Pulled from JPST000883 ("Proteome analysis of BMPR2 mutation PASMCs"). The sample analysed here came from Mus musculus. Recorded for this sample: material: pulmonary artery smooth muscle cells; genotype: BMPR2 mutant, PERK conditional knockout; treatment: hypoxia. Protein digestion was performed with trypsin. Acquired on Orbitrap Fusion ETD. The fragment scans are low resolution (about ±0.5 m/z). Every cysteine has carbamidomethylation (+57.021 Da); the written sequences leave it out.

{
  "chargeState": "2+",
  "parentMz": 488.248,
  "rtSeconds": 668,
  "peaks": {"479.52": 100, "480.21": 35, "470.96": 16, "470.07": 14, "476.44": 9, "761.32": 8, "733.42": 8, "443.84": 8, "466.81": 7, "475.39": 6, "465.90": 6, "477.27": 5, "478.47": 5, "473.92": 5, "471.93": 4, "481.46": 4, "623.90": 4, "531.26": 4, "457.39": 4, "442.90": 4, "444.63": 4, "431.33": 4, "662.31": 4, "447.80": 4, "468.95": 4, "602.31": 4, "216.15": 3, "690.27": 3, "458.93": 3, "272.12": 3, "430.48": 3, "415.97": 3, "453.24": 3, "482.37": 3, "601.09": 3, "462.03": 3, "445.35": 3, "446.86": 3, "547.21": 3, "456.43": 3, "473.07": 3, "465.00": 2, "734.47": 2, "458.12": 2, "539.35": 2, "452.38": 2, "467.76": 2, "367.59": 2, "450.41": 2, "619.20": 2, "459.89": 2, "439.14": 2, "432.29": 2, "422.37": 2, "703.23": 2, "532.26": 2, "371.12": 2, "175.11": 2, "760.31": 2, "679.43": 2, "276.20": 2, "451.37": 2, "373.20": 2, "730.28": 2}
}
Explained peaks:
| m/z | ion |
|---|---|
| 175.11 | y1 |
| 216.15 | a2 |
| 373.20 | b3 |
| 479.52 | p-H2O++ |
| 480.21 | p-NH3++ |
| 602.31 | b5 |
| 730.28 | b6 |
What it could be:
* QDETKQAR (55%)
Observed mass: 974.481 Da